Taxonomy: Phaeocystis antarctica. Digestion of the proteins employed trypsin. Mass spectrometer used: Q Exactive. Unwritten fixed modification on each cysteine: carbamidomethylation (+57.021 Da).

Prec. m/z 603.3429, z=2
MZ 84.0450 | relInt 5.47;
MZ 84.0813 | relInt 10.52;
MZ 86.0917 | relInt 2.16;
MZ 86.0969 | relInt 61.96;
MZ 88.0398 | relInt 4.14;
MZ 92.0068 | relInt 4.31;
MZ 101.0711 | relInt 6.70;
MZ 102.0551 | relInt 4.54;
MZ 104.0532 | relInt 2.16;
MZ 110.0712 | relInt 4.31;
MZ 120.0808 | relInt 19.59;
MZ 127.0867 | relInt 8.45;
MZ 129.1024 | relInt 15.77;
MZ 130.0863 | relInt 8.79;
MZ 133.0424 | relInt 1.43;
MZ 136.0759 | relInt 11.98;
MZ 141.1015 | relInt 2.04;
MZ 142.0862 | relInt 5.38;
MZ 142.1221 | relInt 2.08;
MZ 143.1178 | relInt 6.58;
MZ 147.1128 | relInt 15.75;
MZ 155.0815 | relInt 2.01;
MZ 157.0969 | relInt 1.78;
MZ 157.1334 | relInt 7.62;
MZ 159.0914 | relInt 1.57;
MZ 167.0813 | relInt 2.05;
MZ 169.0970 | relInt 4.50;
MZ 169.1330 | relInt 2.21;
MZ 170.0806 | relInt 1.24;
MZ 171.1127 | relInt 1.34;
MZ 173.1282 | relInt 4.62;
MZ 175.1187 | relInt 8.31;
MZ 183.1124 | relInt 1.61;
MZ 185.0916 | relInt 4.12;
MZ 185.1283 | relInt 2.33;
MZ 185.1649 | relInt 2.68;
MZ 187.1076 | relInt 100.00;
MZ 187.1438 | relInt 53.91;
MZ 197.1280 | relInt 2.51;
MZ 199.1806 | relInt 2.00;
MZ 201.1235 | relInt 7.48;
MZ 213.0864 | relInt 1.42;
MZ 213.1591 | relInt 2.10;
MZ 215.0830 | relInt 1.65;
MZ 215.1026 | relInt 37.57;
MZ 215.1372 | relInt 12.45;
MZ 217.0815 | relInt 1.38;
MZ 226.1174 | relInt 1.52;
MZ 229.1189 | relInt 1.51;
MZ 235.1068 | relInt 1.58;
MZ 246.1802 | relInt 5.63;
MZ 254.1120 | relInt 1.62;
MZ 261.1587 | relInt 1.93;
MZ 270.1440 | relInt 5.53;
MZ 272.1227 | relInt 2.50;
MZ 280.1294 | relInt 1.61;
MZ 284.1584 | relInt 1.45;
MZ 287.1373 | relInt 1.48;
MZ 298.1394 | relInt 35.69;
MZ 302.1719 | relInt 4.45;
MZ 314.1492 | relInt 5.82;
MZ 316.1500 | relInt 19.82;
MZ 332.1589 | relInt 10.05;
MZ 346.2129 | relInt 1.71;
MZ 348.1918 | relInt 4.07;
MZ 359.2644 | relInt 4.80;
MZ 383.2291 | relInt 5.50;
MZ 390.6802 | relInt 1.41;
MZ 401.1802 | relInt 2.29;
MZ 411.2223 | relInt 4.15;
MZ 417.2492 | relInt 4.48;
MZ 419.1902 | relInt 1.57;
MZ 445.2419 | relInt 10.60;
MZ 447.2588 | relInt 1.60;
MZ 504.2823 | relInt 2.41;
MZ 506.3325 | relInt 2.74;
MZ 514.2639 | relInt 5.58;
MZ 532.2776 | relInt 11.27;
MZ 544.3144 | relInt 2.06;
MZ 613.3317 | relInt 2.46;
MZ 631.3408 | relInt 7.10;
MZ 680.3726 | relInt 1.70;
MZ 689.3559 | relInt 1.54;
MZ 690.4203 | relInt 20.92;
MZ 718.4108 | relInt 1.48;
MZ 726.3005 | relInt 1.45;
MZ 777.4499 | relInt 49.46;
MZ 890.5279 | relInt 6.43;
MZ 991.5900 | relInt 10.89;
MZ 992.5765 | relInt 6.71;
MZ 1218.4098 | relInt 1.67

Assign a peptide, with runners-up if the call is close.
DVTISPSFLVK (prob. 99%)

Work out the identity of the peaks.
mz,ion
147.11,y1
246.18,y2
359.26,y3
506.33,y4
690.42,y6
777.45,y7
890.53,y8
991.59,y9
215.10,b2
316.15,b3
129.10,y1-H2O
130.09,y1-NH3
298.14,b3-H2O
411.22,b4-H2O
88.04,a1
187.11,a2
157.10,int(SP-CO)
167.08,int(SP-H2O)
173.13,int(VT-CO)
183.11,int(VT-H2O)
185.09,int(SP)
185.16,int(LV-CO)
187.14,int(TI-CO)
197.13,int(TI-H2O)
201.12,int(VT)
213.16,int(LV)
215.14,int(TI)
235.11,int(SF)
254.11,int(SPS-H2O)
261.16,int(FL)
272.12,int(SPS)
284.16,int(TIS-H2O)
302.17,int(TIS)
314.15,int(PSF-H2O)
332.16,int(PSF)
348.19,int(SFL)
419.19,int(SPSF)
445.24,int(PSFL)
447.26,int(SFLV)
544.31,int(PSFLV)
84.08,imm K-NH3
86.10,imm L/I
120.08,imm F

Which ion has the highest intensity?
At m/z 187.1076 the ion is a2, which denotes the first 2 residues (DV), charge 1+, minus CO.